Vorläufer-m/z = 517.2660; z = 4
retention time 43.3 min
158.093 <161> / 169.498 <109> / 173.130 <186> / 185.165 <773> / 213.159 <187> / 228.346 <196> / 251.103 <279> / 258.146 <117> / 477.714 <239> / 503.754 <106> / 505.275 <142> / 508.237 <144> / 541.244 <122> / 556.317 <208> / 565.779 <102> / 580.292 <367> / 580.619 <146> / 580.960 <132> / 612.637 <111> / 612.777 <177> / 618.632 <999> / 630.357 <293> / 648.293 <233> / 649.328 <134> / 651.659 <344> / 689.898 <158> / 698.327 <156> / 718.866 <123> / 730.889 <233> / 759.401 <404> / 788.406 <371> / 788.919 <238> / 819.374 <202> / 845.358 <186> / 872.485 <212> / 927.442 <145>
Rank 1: LVDYDSARHHLEAVQNAK, 99%
Mods: none
Matched intensity: 53%
Bonds covered: 9 of 17
Protein match: Bridging integrator 2 (Bin2, D3Z6Q9)
Protein positions: 146-163
Observed mass: 2065.035 Da
Peaks accounted for:
  185.165 a2
  213.159 b2
  505.275 y9++
  580.292 y15+++
  618.632 y16+++
  630.357 y6
  651.659 y17+++
  730.889 y13++
  759.401 y7
  788.406 y14++
  872.485 y8
  927.442 y16++

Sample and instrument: Sample species: Mus musculus. The protein sample was treated with trypsin for digestion. Acquired on Orbitrap Exploris 480 with HCD.